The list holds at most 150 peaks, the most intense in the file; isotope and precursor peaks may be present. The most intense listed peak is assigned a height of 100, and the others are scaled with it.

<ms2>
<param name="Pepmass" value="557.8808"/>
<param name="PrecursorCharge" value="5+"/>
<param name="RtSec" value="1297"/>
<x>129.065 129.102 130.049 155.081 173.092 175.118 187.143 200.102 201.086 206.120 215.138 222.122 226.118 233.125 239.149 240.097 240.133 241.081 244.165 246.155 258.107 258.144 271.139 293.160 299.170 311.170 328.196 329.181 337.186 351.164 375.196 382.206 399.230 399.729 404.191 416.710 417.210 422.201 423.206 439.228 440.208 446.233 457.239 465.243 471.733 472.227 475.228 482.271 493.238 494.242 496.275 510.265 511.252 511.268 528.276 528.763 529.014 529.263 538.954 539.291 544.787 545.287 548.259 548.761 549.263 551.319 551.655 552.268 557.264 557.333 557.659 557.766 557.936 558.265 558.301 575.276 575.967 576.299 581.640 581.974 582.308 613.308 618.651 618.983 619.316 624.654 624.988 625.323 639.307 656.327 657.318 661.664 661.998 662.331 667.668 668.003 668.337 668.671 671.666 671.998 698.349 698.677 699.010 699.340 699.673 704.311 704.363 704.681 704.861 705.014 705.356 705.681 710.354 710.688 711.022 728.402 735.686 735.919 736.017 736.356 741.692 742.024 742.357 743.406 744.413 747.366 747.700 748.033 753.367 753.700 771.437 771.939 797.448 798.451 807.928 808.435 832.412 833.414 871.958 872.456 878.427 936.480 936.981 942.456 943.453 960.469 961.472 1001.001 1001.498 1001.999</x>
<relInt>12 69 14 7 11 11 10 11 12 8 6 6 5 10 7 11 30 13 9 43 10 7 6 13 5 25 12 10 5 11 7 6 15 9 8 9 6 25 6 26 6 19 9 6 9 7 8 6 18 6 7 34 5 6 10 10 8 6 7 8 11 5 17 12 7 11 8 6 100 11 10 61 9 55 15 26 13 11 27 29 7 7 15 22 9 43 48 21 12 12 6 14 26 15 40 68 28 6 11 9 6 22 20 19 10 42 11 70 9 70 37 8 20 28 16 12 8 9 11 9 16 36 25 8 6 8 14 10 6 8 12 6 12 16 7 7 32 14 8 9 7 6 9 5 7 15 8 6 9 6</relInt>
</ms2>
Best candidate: EKAQAEQEEQERLQKQKEEAEAR
Estimated confidence: 0.99
Other contenders: none in contention
Modified residues: none; Formula: C113H189N37O45; Intensity explained: 41%; Bond coverage: 19 of 22; Protein's organism: Homo sapiens
Fragment ions: y1 175.118; b2-H2O 240.133; y2 246.155; b2 258.144; AQA internal 271.139; b3-H2O 311.170; KAQ internal 328.196; b3 329.181; y3 375.196; ERL internal 399.230; y7 2+ 416.710; y7 2+ isotope 417.210; b4-H2O 439.228; b4-NH3 440.208; y4 446.233; b4 457.239; y8-H2O 2+ 471.733; y8-NH3 2+ 472.227; b5-H2O 510.265; b5-NH3 511.252; b5-H2O isotope 511.268; b5 528.276; y13 3+ 538.954; y13 3+ isotope 539.291; y9 2+ 544.787; y9 2+ isotope 545.287; y5 575.276; y14 3+ 581.640; y14 3+ isotope 581.974; y14 3+ 2nd isotope 582.308; y15 3+ 624.654; y15 3+ isotope 624.988; y15 3+ 2nd isotope 625.323; b6-H2O 639.307; b6 657.318; y16 3+ 667.668; y16 3+ isotope 668.003; y16 3+ 2nd isotope 668.337; y16 3+ 3rd isotope 668.671; y6 704.311; y17 3+ 710.354; y17 3+ isotope 710.688; y17 3+ 2nd isotope 711.022; y12 2+ 743.406; y18 3+ 753.367; y18 3+ isotope 753.700; y13 2+ 807.928; y13 2+ isotope 808.435; y7 832.412; y7 isotope 833.414; y14 2+ 871.958; y14 2+ isotope 872.456; y15 2+ 936.480; y15 2+ isotope 936.981; y8-H2O 942.456; y8 960.469; y8 isotope 961.472; y16 2+ 1001.001; y16 2+ isotope 1001.498; y16 2+ 2nd isotope 1001.999

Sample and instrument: The sample material stems from Homo sapiens. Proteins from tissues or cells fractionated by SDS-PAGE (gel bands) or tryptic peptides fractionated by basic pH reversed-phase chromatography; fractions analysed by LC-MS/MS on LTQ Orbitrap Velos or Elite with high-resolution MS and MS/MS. Sample conditions: clinical group: histologically normal; time: fetal; material: heart; extract: basic reversed-phase peptide fractionation; method: basic reversed-phase fractionation, LTQ Orbitrap Elite; fraction: 19. Proteins were digested with trypsin. Fragmentation type: HCD.